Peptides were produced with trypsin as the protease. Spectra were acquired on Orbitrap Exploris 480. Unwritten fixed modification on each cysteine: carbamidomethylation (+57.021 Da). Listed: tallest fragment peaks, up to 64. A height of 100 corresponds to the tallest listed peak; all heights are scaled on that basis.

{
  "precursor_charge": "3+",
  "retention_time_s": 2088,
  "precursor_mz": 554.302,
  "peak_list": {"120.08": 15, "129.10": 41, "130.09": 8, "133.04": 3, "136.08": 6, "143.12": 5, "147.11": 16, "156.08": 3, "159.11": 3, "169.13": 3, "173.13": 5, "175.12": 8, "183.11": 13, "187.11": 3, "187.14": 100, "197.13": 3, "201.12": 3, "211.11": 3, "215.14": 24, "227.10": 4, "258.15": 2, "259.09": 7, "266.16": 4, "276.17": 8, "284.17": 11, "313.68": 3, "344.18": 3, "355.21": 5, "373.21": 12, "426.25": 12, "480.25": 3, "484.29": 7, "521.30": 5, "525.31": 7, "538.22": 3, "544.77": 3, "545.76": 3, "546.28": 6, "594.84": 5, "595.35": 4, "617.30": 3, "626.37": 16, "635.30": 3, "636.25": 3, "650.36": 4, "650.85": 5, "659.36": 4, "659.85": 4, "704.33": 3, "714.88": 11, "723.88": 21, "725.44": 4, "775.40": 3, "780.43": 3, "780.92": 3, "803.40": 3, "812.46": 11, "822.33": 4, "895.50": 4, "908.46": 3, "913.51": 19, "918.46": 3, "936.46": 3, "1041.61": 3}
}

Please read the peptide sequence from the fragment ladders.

From precursor m/z 554.302 and charge 3+, the neutral mass comes to 1659.884 Da.

y ions in order from the C-terminus, measured from water plus a proton (19.018):
y1 147.11: +128.09 = K
y2 284.17: +137.06 = H
y3 355.21: +71.04 = A
y4 426.25: +71.04 = A
y5 525.31: +99.06 = V
y6 626.37: +101.06 = T
y7 725.44: +99.07 = V
y8 812.46: +87.02 = S
y9 913.51: +101.05 = T
y10 1041.61: +128.10 = K
Step from the last y ion to MH+: 619.28 = an unread stretch

b ladder, read from the N-terminal end, beginning with a proton (1.007):
b2 215.14: +214.13 = a mass that would fit L/I + T
b3 344.18: +129.04 = E
b(n) 936.46: +592.28 = an unread stretch

b 344.18 plus y 1041.61 differs from the neutral mass plus two protons by 276.11 = a mass that would fit E + F

Putting the steps together: [214.13 Da]E[276.11 Da]KTSVTVAAHK. This is not a full sequence.

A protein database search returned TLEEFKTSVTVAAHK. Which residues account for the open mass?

- TL: calculated 214.132, observed 214.13
- EF: calculated 276.111, observed 276.11
Total: 1659.883 Da calculated, 1659.884 Da from the precursor.

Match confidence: 99%
Marked peaks: 120.08 imm. F | 129.10 y1-H2O | 130.09 y1-NH3 | 147.11 y1 | 159.11 int. SV-CO | 173.13 int. VT-CO | 183.11 int. VT-H2O | 187.11 int. SV | 187.14 a2 | 197.13 b2-H2O | 201.12 int. VT | 215.14 b2 | 259.09 int. EE | 266.16 y2-H2O | 276.17 int. FK | 284.17 y2 | 313.68 y6++ | 344.18 b3 | 355.21 y3 | 426.25 y4 | 521.30 y10++ | 525.31 y5 | 594.84 y11++ | 626.37 y6 | 650.36 y12-H2O++ | 650.85 y12-NH3++ | 659.36 y12++ | 714.88 y13-H2O++ | 723.88 y13++ | 725.44 y7 | 780.43 y14++ | 812.46 y8 | 895.50 y9-H2O | 913.51 y9 | 918.46 b8-H2O | 936.46 b8 | 1041.61 y10